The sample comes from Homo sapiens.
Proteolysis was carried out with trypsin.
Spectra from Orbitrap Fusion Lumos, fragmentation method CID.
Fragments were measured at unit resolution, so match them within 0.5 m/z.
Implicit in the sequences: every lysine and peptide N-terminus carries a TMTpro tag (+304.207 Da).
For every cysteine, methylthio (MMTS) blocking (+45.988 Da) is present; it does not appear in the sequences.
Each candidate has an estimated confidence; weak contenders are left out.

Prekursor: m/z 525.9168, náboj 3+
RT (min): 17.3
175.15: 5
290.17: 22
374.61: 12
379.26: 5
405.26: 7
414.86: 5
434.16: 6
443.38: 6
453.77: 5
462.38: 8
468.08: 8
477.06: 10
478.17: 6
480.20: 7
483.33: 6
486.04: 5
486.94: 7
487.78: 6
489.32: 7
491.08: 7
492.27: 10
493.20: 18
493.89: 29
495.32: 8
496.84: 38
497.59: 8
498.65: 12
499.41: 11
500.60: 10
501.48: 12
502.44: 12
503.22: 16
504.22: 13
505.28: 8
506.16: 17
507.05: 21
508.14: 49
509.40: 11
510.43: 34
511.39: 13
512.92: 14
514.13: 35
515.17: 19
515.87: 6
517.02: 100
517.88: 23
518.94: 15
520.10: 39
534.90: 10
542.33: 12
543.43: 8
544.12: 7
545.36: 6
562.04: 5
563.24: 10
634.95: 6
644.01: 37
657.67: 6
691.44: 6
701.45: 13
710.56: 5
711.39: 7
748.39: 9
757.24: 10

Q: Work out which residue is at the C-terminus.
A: Residue: arginine (R).

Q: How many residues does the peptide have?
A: Its length is 11 residues.

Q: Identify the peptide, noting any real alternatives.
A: EEQGASQHDDR
Est. probability: 0.99
Other contenders: none

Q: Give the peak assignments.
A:
| m/z | ion |
|---|---|
| 175.15 | y1+ |
| 290.17 | y2+ |
| 379.26 | y6++ |
| 405.26 | y3+ |
| 414.86 | y7++ |
| 443.38 | y8++ |
| 453.77 | b6++ |
| 520.10 | parent-H2O+++ |
| 542.33 | y4+ |
| 563.24 | b2+ |
| 644.01 | b9++ |
| 691.44 | b3+ |
| 701.45 | b10++ |
| 748.39 | b4+ |
| 757.24 | y6+ |

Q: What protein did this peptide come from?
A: Synaptopodin (SYNPO, Q8N3V7), residues 93 to 103.

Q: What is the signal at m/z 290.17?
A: At m/z 290.17: y2+, corresponding to the last 2 residues (DR), charge 1+.

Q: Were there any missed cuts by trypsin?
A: Missed cleavages: none.